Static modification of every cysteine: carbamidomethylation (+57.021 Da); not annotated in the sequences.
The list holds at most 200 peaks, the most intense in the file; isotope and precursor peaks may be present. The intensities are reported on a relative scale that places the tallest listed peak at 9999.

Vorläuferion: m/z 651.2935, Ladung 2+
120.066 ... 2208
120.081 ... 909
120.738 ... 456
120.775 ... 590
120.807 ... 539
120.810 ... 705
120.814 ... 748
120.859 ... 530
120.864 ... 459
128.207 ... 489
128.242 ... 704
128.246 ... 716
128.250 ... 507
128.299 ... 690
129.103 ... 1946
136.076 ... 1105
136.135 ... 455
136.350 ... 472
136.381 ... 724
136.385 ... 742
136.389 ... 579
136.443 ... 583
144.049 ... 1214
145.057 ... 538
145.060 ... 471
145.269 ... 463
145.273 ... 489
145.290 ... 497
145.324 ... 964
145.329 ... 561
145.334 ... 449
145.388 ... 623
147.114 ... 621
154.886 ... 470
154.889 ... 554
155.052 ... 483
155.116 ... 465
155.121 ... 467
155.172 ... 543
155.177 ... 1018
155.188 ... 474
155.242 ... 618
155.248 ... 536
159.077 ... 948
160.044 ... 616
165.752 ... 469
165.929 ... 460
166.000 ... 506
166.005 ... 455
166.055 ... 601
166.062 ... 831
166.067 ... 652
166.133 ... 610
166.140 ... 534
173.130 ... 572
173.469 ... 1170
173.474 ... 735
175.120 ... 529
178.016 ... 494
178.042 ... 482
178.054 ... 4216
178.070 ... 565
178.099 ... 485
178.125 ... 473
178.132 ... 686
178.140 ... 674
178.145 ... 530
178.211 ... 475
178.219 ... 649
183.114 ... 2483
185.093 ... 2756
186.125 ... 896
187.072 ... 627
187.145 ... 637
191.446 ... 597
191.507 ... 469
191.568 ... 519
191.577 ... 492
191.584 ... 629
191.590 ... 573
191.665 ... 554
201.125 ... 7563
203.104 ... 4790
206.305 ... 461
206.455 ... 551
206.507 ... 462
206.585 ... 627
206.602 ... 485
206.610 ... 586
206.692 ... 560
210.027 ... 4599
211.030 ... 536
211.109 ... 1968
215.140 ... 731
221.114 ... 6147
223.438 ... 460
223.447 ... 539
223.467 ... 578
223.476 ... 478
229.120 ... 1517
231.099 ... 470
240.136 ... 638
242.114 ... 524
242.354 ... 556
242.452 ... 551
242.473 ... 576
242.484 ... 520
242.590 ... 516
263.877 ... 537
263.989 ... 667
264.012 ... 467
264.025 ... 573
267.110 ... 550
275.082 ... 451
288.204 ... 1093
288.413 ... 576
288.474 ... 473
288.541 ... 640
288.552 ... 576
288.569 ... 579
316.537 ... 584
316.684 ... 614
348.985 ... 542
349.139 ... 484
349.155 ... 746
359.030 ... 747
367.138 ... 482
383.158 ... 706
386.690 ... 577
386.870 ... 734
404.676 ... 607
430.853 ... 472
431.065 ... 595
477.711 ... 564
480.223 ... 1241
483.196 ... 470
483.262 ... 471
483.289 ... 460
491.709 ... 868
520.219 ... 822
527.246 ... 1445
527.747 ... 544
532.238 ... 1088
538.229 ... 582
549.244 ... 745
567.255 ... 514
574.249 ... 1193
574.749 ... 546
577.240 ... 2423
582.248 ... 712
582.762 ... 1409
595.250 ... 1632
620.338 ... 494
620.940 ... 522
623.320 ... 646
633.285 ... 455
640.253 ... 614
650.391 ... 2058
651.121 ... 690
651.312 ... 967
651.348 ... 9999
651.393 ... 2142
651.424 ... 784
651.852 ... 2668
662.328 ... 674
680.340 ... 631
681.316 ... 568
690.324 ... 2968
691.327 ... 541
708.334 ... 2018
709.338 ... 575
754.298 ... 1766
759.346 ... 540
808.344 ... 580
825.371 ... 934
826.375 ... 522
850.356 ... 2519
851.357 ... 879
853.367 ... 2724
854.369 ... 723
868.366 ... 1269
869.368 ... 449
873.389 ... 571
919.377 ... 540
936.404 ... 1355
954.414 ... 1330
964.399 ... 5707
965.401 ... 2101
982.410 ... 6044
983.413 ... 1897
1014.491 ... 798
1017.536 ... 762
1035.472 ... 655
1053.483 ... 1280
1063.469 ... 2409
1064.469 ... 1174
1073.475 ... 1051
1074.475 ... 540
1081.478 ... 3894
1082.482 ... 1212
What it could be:
  EVGDGHICNVTT: 95%
Modifications: only the fixed ones; Precursor mass error: +0.5 ppm
Interpreted peaks: y1 120.07 | y2 221.11 | y10 1073.48 | b2 229.12 | b6 595.25 | b7 708.33 | b8 868.37 | b9 982.41 | b9²⁺ 491.71 | b10 1081.48 | y2-H2O 203.10 | b2-H2O 211.11 | b4-H2O 383.16 | b6-H2O 577.24 | b7-H2O 690.32 | b8-H2O 850.36 | b9-H2O 964.40 | b9-NH3²⁺ 483.20 | b10-H2O 1063.47 | b10-H2O²⁺ 532.24 | b11-H2O²⁺ 582.76 | a2 201.13 | a6 567.26 | a7 680.34 | a9 954.41 | a10 1053.48 | internal CN 275.08 | internal GDGH 367.14 | b7-H2O M+1 691.33 | b7 M+1 709.34 | b8-H2O M+1 851.36 | b8 M+1 869.37 | b9-H2O M+1 965.40 | b9 M+1 983.41 | b10-H2O M+1 1064.47 | y10 M+1 1074.48 | b10 M+1 1082.48

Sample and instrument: Taxonomy: Candidatus Kuenenia stuttgartensis. Cell extract of the anammox bacterium Kuenenia stuttgartiensis strain CSTR1 was separated by size exclusion chromatography into 0.5 mL fractions. Each fraction and the crude extract were analysed by shotgun proteomics to map protein elution profiles. Sample details: run type: fraction series; strain: CSTR1; material: cell extract; extract: size exclusion fraction F3 (0.5 mL); fraction: F3. Proteins were subjected to digestion with trypsin. Instrument: Orbitrap Fusion; fragmentation: HCD.